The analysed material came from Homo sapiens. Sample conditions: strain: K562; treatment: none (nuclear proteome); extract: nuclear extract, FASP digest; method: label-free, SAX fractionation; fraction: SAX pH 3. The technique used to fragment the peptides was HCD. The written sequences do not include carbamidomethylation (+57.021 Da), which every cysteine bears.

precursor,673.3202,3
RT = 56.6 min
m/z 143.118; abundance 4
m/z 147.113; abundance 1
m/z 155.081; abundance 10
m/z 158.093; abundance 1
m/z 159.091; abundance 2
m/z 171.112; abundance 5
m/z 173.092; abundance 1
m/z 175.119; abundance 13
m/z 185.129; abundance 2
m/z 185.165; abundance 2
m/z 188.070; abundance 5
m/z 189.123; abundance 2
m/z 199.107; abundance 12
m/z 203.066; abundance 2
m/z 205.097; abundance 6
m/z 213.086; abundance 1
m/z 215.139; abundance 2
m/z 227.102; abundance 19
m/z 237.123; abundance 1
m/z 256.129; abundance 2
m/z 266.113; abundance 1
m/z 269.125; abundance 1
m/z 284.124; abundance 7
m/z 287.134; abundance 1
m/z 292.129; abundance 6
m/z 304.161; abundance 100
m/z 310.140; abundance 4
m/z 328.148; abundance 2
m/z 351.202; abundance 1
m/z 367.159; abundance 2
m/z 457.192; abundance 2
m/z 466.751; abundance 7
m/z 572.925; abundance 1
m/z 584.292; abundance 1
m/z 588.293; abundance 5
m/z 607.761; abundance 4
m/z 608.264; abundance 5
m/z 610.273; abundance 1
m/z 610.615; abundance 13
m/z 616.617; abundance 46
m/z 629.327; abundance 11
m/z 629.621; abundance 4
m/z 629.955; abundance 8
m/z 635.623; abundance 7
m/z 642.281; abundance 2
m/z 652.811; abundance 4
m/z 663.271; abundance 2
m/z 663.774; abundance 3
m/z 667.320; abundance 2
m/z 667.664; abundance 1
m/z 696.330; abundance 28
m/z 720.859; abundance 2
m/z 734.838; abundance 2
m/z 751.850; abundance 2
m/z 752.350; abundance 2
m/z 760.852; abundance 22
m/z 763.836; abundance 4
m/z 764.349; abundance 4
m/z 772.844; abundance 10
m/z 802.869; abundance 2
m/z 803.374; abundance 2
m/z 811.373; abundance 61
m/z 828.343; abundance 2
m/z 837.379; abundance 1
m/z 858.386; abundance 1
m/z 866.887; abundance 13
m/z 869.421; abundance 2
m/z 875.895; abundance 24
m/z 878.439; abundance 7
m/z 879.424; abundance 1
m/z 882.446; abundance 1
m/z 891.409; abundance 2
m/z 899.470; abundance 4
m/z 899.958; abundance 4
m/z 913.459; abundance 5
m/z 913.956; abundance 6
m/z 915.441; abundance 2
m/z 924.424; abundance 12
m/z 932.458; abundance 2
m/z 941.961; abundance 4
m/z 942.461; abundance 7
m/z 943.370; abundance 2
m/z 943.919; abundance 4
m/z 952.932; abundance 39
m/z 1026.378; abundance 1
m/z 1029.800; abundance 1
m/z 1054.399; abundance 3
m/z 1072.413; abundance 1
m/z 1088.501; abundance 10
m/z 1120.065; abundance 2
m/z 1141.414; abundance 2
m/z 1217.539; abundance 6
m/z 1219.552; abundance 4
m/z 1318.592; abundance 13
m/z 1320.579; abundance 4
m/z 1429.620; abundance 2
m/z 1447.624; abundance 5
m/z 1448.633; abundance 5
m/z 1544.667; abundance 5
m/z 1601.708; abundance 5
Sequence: IGPETESENEFRPLDER
Match confidence: 99%
Modified residues: none
Formula: C85H132N24O33
Calculated monoisotopic mass: 2016.9389 Da
Share of listed intensity explained: 68%
Residues the ladder does not order: N9-E10, F11-R12, P13-D15
Peak identities: a2 (143.118) | internal GP (155.081) | y1-NH3 (158.093) | b2 (171.112) | y1 (175.119) | internal PE-CO (199.107) | internal PE (227.102) | internal GPE-H2O (266.113) | internal GPE (284.124) | y2-NH3 (287.134) | y2 (304.161) | internal PET-H2O (310.140) | internal PET (328.148) | internal PETE (457.192) | y7^2+ (466.751) | y9^2+ (588.293) | y15^3+ (616.617) | y5 (629.327) | y16^3+ (635.623) | y10^2+ (652.811) | p-H2O^3+ (667.320) | y11^2+ (696.330) | b13-H2O^2+ (734.838) | y12-H2O^2+ (751.850) | y12-H2O^2+ M+1 (752.350) | y12^2+ (760.852) | y13-NH3^2+ (802.869) | y13-NH3^2+ M+1 (803.374) | y13^2+ (811.373) | y14-H2O^2+ (866.887) | y14^2+ (875.895) | y15^2+ (924.424) | y16-H2O^2+ (943.919) | y16^2+ (952.932)